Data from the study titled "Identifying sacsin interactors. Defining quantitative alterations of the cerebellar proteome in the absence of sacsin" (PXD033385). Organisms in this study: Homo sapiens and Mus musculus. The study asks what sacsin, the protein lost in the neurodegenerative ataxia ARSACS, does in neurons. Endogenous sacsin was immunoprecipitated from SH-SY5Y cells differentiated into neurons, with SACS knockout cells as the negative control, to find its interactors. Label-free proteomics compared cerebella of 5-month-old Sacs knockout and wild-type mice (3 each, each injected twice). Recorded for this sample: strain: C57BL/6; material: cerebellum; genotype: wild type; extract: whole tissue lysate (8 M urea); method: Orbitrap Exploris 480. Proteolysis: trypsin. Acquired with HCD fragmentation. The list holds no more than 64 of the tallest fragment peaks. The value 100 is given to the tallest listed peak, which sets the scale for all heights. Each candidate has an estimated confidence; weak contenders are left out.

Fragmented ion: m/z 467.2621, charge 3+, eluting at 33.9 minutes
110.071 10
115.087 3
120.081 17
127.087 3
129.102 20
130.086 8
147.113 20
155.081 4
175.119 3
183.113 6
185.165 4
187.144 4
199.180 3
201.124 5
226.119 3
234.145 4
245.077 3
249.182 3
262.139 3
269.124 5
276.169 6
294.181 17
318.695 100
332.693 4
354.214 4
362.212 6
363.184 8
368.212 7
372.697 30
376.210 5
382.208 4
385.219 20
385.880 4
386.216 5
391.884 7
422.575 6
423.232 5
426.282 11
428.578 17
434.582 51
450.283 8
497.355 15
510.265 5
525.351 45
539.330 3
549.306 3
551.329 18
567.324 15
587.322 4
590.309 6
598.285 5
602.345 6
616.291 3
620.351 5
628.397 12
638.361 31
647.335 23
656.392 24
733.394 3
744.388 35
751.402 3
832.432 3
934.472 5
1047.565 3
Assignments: 525.351 b5, 744.388 y8, 372.697 y8++, 656.392 b6, 647.335 y7, 147.113 y1, 129.102 y1-H2O, 497.355 a5, 628.397 a6, 426.282 b4, 130.086 y1-NH3, 363.184 y3, 590.309 y6, 269.124 PGGG internal, 382.208 PGGGI internal, 262.139 y2
Putative peptide: GRIVVMPGGGITDK, near certain, 99%
Modified residues: none; Theoretical neutral mass: 1398.7653 Da; Precursor error: -0.6 ppm; Cleavages seen: 8 of 13; Neutral mass: 1398.764 Da; Stretches of unproven order: G1-V4, G9-I11